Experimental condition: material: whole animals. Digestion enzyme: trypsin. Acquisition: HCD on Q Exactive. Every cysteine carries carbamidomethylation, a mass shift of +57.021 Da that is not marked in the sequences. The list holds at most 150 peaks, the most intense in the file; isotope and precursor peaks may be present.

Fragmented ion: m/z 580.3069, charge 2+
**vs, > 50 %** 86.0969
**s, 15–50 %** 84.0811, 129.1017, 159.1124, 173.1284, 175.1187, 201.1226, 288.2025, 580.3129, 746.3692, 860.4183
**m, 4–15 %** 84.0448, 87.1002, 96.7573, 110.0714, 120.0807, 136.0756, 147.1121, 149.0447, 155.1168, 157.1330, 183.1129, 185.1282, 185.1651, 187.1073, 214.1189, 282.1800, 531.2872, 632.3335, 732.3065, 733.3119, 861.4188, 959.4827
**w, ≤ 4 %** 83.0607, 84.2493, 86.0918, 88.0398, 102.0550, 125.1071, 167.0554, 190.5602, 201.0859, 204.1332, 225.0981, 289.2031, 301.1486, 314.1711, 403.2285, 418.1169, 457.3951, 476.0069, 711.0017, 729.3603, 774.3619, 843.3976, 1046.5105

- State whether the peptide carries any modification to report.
  The answer is no.

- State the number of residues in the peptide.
  It has 10 residues.

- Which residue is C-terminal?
  R, that is, arginine.

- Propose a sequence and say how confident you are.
  #1 LSVNNTQDLR, 99%

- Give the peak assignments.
  84.04,imm(Q-NH3)
86.10,imm(L/I)
87.10,imm(L/I) M+1
88.04,imm(D)
159.11,internal-SV-CO
173.13,a2
175.12,y1
183.11,b2-H2O
187.11,internal-SV
201.12,b2
214.12,internal-VN
282.18,b3-H2O
288.20,y2
289.20,y2 M+1
301.15,internal-SVN
403.23,y3
531.29,y4
632.33,y5
746.37,y6
843.40,y7-NH3
860.42,y7
861.42,y7 M+1
959.48,y8
1046.51,y9